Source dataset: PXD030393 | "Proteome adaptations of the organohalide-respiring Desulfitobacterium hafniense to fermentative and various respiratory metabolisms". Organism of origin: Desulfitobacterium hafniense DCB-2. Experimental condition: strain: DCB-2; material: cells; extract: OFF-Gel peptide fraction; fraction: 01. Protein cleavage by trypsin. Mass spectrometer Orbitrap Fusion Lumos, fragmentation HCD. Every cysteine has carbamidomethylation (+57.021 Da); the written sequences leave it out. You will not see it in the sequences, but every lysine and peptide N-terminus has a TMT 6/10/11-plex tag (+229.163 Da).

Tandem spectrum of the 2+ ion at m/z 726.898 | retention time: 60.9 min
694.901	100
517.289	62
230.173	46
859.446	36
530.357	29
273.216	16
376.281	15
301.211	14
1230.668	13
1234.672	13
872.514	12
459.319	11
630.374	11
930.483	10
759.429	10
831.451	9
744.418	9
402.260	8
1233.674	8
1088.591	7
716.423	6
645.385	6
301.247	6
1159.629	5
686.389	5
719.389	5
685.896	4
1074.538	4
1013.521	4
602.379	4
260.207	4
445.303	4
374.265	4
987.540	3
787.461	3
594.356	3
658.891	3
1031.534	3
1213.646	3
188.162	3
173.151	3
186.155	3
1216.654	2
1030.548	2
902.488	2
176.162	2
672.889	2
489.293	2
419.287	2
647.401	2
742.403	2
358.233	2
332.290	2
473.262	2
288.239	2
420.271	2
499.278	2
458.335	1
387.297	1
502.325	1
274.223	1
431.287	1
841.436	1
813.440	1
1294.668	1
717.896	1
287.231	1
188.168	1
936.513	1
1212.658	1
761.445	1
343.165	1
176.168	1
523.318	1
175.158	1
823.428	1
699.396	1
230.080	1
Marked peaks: y1 +K 376.281, y2 +M(+15.99) 523.318, y3 +A 594.356, y5 +ND 823.428, y6 +I 936.513, b1 +A 301.211, b2 +T 402.260, b3 +D 517.289, b4 +I 630.374, b5 +N 744.418, b6 +D 859.446, b7 +A 930.483, y2-CH4SO 459.319, y3-CH4SO 530.357, y4-CH4SO 645.385, y5-CH4SO 759.429, y6-CH4SO 872.514, y7-CH4SO 987.540, y8-CH4SO 1088.591, b3-H2O 499.278, b6-H2O 841.436, b8-CH4SO 1013.521, a1 273.216, a2 374.265, a3 489.293, a4 602.379, a5 716.423, a6 831.451, a7 902.488, p-CH4SO²⁺ 694.901, p-H2O²⁺ 717.896, internal DIN 343.165, intact tag 230.173
Putative peptide: ATDINDAM(+15.99)K
Confidence: confident, 99%
Also possible: none close
Elemental formula: C55[13C]8H107N13[15N]2O21S | Monoisotopic mass: 1451.7696 Da | Cleavages seen: 8 of 8 | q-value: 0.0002 | From protein: Malate dehydrogenase (Oxaloacetate-decarboxylating) (NADP(+)) (Dhaf_3085, B8G047) | Position in protein: 340-348 | Precursor neutral mass: 1451.781 Da | Order not shown by the fragments: none